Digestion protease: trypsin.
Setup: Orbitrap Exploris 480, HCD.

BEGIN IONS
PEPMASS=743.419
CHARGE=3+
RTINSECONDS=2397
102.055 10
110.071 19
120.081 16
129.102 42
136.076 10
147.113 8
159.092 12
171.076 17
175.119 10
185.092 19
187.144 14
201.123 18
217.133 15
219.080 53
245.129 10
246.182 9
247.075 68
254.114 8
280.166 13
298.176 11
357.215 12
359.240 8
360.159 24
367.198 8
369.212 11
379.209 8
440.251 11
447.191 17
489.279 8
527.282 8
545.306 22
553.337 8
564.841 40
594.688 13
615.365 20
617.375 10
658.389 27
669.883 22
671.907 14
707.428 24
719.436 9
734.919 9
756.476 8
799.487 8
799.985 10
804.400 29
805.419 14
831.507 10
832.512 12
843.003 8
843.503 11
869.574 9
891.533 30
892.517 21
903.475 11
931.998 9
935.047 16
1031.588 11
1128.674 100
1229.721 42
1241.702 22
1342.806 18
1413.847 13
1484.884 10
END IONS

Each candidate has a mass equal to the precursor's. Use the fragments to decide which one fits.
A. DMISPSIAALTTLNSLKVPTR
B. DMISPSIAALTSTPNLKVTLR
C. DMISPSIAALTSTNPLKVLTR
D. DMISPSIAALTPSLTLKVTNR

D, DMISPSIAALTPSLTLKVTNR. The counts of b and y ions that match are 17 for A, 17 for B, 17 for C and 20 for D.

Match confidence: 0.99
Peak assignments: 175.119 (y1+) | 489.279 (y4+) | 617.375 (y5+) | 831.507 (y7+) | 1128.674 (y10+) | 564.841 (y10++) | 1229.721 (y11+) | 615.365 (y11++) | 1342.806 (y12+) | 671.907 (y12++) | 1413.847 (y13+) | 707.428 (y13++) | 1484.884 (y14+) | 799.487 (y15++) | 843.003 (y16++) | 891.533 (y17++) | 935.047 (y18++) | 247.075 (b2+) | 360.159 (b3+) | 447.191 (b4+) | 357.215 (y6-NH3++) | 219.080 (a2+) | 185.092 (internal SP) | 201.123 (internal IS) | 280.166 (internal ISP-H2O) | 298.176 (internal ISP) | 369.212 (internal PSIA) | 440.251 (internal PSIAA) | 553.337 (internal PSIAAL) | 799.985 (y15++ M+1) | 843.503 (y16++ M+1)